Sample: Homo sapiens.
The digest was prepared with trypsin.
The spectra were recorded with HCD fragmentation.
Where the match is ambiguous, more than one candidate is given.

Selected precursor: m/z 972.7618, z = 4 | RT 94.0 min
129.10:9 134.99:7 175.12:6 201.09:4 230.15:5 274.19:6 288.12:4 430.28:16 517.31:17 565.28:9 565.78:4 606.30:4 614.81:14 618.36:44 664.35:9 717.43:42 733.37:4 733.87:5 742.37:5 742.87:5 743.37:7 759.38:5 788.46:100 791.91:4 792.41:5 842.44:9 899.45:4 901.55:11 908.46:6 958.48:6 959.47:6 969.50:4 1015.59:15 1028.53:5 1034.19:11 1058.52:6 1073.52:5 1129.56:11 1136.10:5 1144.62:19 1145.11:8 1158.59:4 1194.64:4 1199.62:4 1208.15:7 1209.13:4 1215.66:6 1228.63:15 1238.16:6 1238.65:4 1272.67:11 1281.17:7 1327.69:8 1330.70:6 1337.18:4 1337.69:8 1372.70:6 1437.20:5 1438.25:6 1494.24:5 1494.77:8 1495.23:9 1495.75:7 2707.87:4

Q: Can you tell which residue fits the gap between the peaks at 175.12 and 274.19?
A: The peaks are 99.07 apart, matching valine (V) with residue mass 99.07.

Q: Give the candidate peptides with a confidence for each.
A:
  TKEQANAVSEAVVSSVNTVATKTVEEAENIAVTSGVVR: high

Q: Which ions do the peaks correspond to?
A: {"y1": 175.12, "int(EA)": 201.09, "b2": 230.15, "y2": 274.19, "int(SEA)": 288.12, "y4": 430.28, "y5": 517.31, "b11²⁺": 565.28, "b12-NH3²⁺": 606.30, "b12²⁺": 614.81, "y6": 618.36, "b13²⁺": 664.35, "y7": 717.43, "b15-H2O²⁺": 742.37, "b15-NH3²⁺": 742.87, "b7": 743.37, "y8": 788.46, "b16-H2O²⁺": 791.91, "b16-NH3²⁺": 792.41, "b8": 842.44, "b18-H2O²⁺": 899.45, "y9": 901.55, "b18²⁺": 908.46, "b28³⁺": 958.48, "y10": 1015.59, "b30³⁺": 1034.19, "b10": 1058.52, "b11": 1129.56, "y22-NH3²⁺": 1136.10, "y11": 1144.62, "b23²⁺": 1158.59, "b24-NH3²⁺": 1199.62, "b24²⁺": 1208.15, "y12": 1215.66, "b12": 1228.63, "b37³⁺": 1238.65, "b25²⁺": 1272.67, "y25²⁺": 1281.17, "b13": 1327.69, "y26²⁺": 1330.70, "b26²⁺": 1337.18, "b27²⁺": 1372.70, "b28²⁺": 1437.20, "b29²⁺": 1494.24}

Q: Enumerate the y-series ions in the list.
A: y1, y2, y4, y5, y6, y7, y8, y9, y10, y11, y12, y25 and y26.

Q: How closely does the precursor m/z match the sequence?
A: We calculate m/z 972.7604, so the error is +1.5 ppm.

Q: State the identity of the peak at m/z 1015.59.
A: m/z 1015.59 corresponds to y10, i.e. the last 10 residues (NIAVTSGVVR), charge 1+.